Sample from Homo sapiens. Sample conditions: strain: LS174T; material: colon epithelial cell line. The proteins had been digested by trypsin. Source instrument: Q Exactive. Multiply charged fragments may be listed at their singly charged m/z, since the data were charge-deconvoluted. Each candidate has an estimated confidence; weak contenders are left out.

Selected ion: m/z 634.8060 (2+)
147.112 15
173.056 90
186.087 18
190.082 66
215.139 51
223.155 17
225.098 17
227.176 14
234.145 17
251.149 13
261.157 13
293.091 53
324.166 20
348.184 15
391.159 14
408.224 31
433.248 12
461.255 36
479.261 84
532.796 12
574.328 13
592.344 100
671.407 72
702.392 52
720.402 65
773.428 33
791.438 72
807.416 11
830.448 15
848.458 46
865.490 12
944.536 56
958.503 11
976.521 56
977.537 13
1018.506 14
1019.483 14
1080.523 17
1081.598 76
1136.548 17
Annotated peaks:
190.082,y2+
293.091,y3+
479.261,b4+
592.344,b5+
720.402,b6+
791.438,b7+
848.458,b8+
976.521,b9+
1136.548,b11+
173.056,y2-NH3+
574.328,b5-H2O+
702.392,b6-H2O+
773.428,b7-H2O+
830.448,b8-H2O+
958.503,b9-H2O+
215.139,a2+
186.087,internal GQ
223.155,internal HI-CO
251.149,internal HI
Best hit: EIVHIQAGQCGN [0.50]; alternatively EIVHLQAGQCGN [0.50]
The I/L forms fit the peaks equally well.
Precursor neutral mass: 1267.597 Da